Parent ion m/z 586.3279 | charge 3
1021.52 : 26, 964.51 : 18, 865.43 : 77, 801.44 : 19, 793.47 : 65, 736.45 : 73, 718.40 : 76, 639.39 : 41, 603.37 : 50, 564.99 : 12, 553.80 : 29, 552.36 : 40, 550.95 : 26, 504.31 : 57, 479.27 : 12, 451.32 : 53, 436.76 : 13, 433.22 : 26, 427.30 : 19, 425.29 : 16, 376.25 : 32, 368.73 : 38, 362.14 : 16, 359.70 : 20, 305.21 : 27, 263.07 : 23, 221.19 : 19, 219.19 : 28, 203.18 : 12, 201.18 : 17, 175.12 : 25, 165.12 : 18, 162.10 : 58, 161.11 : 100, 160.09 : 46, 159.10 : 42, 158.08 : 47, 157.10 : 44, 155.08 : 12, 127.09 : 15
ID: [iTRAQ8plex]-AQVDM[Oxidation]VGPSTK[iTRAQ8plex] 99%
Mods: an iTRAQ 8-plex tag on the N-terminus, oxidation on M5 and an iTRAQ 8-plex tag on K11; Calculated monoisotopic mass: 1755.9650 Da; Mass error: -1.8 ppm; Explained intensity: 59%; Protein match: SRP54-type proteins GTP-binding domain-containing protein (PHATRDRAFT_14412, B7G5P8); Protein's organism: Phaeodactylum tricornutum; Observed mass: 1755.962 Da; Order taken from the database: none
Peak identities:
1021.52 : 26 b7, 964.51 : 18 b6, 865.43 : 77 b5, 801.44 : 19 b5-CH4SO, 793.47 : 65 y5, 736.45 : 73 y4, 718.40 : 76 b4, 639.39 : 41 y3, 603.37 : 50 b3, 564.99 : 12 precursor-CH4SO^3, 553.80 : 29 ?, 552.36 : 40 y2, 550.95 : 26 ?, 504.31 : 57 b2, 479.27 : 12 ?, 451.32 : 53 y1, 436.76 : 13 ?, 433.22 : 26 ?, 427.30 : 19 ?, 425.29 : 16 ?, 376.25 : 32 b1, 368.73 : 38 y4^2, 362.14 : 16 int VDM[Oxidation], 359.70 : 20 ?, 305.21 : 27 whole tag, 263.07 : 23 int DM[Oxidation], 221.19 : 19 ?, 219.19 : 28 ?, 203.18 : 12 ?, 201.18 : 17 ?, 175.12 : 25 ?, 165.12 : 18 ?, 162.10 : 58 ?, 161.11 : 100 ?, 160.09 : 46 ?, 159.10 : 42 ?, 158.08 : 47 ?, 157.10 : 44 int VG, 155.08 : 12 int GP, 127.09 : 15 int GP-CO

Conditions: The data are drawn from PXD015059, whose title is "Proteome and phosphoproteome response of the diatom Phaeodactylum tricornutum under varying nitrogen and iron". Source organism: Phaeodactylum tricornutum. Sample conditions: material: cells. Digestion enzyme: trypsin. Acquisition was done on LTQ Orbitrap Velos.